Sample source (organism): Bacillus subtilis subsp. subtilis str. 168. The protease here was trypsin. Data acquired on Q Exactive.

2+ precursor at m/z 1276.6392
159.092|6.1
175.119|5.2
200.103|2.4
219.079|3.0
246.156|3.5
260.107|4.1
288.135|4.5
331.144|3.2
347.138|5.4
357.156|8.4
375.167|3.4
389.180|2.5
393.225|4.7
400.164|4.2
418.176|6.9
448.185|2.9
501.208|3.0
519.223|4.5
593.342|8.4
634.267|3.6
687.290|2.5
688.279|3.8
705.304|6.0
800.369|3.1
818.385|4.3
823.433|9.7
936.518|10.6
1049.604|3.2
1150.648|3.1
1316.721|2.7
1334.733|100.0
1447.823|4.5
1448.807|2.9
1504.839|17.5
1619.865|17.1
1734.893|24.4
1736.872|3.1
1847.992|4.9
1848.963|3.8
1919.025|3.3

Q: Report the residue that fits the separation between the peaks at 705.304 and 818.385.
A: gap=113.081; residue=leucine or isoleucine (L/I); residue mass=113.084

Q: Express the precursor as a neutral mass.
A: 2551.264 Da, i.e. (m/z − 1.00728) × 2.

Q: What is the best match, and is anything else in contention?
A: WTSMQAIDN[Deamidated]GIPSTIITESLFAR
Confidence in the match: 0.99

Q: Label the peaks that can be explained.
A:
- 175.119: y1
- 246.156: y2
- 393.225: y3
- 593.342: y5
- 823.433: y7
- 936.518: y8
- 1049.604: y9
- 1150.648: y10
- 1334.733: y12
- 1447.823: y13
- 1504.839: y14
- 1619.865: y15
- 1734.893: y16
- 1847.992: y17
- 1919.025: y18
- 288.135: b2
- 375.167: b3
- 634.267: b5
- 705.304: b6
- 818.385: b7
- 1316.721: y12-H2O
- 357.156: b3-H2O
- 687.290: b6-H2O
- 688.279: b6-NH3
- 200.103: internal QA
- 219.079: internal SM
- 260.107: internal MQ
- 331.144: internal MQA
- 347.138: internal SMQ
- 418.176: internal SMQA
- 448.185: internal TSMQ
- 159.092: imm. W